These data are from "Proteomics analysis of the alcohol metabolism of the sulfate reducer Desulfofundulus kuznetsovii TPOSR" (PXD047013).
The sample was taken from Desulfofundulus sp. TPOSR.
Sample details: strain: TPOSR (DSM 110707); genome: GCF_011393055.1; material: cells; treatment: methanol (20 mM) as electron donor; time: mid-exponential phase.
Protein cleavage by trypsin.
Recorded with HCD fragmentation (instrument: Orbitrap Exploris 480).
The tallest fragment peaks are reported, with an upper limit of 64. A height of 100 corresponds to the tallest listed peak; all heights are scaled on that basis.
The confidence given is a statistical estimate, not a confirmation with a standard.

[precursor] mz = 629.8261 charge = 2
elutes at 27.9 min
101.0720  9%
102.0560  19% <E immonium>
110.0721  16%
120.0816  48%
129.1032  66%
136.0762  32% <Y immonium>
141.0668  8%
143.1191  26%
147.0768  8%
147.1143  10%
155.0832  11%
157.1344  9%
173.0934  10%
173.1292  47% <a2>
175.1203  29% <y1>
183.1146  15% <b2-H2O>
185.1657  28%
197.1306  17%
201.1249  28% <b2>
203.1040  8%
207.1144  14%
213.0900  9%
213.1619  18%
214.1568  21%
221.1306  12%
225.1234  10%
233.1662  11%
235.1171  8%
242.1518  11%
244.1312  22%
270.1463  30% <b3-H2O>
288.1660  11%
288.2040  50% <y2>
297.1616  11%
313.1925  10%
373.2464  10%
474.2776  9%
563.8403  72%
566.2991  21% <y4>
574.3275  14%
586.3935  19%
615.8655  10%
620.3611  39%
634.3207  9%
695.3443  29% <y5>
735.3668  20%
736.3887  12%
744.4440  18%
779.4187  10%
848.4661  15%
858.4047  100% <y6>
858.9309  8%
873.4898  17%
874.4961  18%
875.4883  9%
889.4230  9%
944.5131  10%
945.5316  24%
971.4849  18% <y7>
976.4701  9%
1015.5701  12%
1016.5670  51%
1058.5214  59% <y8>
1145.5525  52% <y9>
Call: ISSIYEYDLR - confident
Modifications: none
Formula: C57H87N13O19
Calculated monoisotopic mass: 1257.6241 Da
Error: +10.7 ppm
Intensity explained: 38%
Bonds covered: 8 of 9
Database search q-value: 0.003
Order taken from the database: Y7-D8